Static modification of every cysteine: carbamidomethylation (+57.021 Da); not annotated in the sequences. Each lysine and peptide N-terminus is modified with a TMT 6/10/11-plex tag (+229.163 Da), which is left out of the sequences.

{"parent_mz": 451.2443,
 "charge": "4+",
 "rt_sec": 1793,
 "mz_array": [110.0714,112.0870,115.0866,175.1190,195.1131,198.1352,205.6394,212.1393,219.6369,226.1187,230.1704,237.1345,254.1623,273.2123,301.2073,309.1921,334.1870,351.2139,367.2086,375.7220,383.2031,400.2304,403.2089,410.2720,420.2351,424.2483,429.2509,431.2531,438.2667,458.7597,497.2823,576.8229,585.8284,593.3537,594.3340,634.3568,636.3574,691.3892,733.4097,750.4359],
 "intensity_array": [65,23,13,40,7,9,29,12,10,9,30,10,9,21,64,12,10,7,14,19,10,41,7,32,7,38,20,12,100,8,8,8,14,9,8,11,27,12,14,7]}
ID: AHPPRS[+79.9663]PPPRPQR
Estimated confidence: 99%
Modified residues: phosphorylation on S6 | Calculated mass: 1800.9464 Da | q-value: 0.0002 | Species: Homo sapiens | Observed mass: 1800.948 Da | Residues the ladder does not order: P3-S6, P8-R10, P11-Q12
Annotation:
m/z 110.0714: H immonium
m/z 112.0870: R-NH3 immonium
m/z 175.1190: y1
m/z 195.1131: int(PP)
m/z 219.6369: b2++
m/z 226.1187: int(PQ)
m/z 230.1704: intact tag
m/z 254.1623: int(PR)
m/z 273.2123: a1
m/z 301.2073: b1
m/z 351.2139: int(PPR)
m/z 367.2086: y6-NH3++
m/z 375.7220: y6++
m/z 383.2031: y3-NH3
m/z 400.2304: y3
m/z 410.2720: a2
m/z 424.2483: y7++
m/z 429.2509: b6-H3PO4++
m/z 438.2667: b2
m/z 458.7597: y8-H3PO4++
m/z 636.3574: y5-NH3
m/z 733.4097: y6-NH3
m/z 750.4359: y6

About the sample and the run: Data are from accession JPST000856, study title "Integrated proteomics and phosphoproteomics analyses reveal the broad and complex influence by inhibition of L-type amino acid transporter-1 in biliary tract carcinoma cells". The origin of the sample is Homo sapiens. Experimental condition: strain: KKU-100; material: biliary tract cancer cells; extract: IMAC phosphopeptide enrichment. Digestion of the proteins employed trypsin. Mass spectrometer used: Q Exactive.